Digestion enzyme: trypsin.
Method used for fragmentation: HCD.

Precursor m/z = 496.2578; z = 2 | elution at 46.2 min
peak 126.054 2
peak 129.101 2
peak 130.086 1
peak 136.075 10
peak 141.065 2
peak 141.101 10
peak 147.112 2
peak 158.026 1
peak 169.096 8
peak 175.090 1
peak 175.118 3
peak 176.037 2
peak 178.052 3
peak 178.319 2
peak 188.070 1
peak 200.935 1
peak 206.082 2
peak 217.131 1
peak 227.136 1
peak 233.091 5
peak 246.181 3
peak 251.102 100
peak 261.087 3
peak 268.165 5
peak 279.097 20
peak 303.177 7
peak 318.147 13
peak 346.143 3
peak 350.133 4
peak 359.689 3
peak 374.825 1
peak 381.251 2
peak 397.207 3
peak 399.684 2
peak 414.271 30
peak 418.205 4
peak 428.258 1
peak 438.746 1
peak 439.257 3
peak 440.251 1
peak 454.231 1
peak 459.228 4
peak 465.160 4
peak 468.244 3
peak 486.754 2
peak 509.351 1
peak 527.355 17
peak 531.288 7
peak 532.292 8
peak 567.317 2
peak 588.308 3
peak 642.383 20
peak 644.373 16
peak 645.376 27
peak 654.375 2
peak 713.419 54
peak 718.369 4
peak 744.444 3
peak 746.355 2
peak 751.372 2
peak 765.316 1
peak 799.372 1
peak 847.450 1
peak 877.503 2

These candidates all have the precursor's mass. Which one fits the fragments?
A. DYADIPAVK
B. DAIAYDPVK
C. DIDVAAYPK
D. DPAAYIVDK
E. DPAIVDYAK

DYADIPAVK, candidate A.

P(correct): 99%
Fragment matches:
mz,ion
129.101,y1-H2O
130.086,y1-NH3
136.075,immonium Y
141.101,int PA-CO
147.112,y1
169.096,int PA
246.181,y2
251.102,a2
261.087,b2-H2O
268.165,int PAV
279.097,b2
350.133,b3
381.251,int IPAV
397.207,int ADIP
414.271,y4
438.746,y8^2+
465.160,b4
527.355,y5
642.383,y6
713.419,y7